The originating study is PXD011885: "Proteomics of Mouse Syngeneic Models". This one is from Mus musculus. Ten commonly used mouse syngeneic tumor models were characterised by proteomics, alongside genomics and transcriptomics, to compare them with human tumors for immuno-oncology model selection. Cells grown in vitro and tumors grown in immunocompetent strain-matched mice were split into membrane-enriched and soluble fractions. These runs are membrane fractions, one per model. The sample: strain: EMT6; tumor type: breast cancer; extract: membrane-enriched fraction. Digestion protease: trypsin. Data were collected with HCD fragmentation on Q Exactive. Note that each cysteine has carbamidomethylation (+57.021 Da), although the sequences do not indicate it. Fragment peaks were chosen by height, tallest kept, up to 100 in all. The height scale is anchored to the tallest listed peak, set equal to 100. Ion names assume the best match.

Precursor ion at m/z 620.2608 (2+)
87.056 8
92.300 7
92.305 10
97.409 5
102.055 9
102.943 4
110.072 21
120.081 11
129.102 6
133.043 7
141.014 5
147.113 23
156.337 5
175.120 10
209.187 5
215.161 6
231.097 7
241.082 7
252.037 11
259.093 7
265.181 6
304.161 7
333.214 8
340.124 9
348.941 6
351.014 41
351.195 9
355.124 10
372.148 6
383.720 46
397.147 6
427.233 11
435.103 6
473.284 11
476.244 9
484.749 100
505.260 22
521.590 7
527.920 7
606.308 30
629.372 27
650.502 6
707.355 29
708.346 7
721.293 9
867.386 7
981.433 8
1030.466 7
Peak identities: 147.11 is y_1, 333.21 is y_3, 505.26 is y_5, 606.31 is y_6, 707.36 is y_7, 867.39 is y_8, 981.43 is y_9, 259.09 is b_2, 129.10 is y_1-H2O, 241.08 is b_2-H2O, 355.12 is b_3-H2O, 102.06 is a_1, 231.10 is a_2, 87.06 is immonium N, 133.04 is immonium C(cam)
Peptide call: EENCTTGDSVK [99%]
PTMs: only the fixed ones; Calculated mass: 1238.5085 Da; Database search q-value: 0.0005; Source protein: Telomere-associated protein RIF1 (Rif1, Q6PR54); Species: Mus musculus; Neutral mass: 1238.507 Da